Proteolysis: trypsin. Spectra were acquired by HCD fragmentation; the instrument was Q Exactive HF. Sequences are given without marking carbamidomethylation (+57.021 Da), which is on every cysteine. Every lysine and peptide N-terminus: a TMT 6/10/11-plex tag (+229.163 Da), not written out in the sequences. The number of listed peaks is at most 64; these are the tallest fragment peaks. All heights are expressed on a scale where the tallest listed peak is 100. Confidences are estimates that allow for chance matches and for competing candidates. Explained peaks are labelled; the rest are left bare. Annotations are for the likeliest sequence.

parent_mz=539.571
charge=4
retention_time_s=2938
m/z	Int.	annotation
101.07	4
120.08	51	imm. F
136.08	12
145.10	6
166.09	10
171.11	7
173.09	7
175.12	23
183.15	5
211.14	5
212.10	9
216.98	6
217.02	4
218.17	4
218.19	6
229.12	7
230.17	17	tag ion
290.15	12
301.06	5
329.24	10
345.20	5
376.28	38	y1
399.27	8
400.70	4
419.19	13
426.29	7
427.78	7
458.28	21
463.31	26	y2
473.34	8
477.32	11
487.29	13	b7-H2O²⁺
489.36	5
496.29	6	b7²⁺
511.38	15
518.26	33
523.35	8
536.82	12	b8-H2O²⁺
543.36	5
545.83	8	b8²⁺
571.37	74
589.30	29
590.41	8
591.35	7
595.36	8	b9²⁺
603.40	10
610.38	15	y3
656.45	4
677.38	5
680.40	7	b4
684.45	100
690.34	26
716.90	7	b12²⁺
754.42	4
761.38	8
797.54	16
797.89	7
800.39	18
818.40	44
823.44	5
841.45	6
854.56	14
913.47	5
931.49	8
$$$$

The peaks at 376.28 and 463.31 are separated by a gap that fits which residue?
The interval measures 87.03 and matches serine (S), residue mass 87.03.

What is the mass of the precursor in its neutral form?
The expression (m/z − 1.00728) × 4 evaluates to 2154.255 Da.

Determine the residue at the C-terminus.
Lysine, K.

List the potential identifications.
ELHAPLTVVADGLFSK 99%
Probably mixed in: DLILLGATAVEDR (3+), giving y1 = 175.12; y2 = 290.15; y3 = 419.19; b2 = 458.28; y4 = 518.26; b3 = 571.37; y5 = 589.30; b4 = 684.45; y6 = 690.34; y7 = 761.38; y8 = 818.40; b6 = 854.56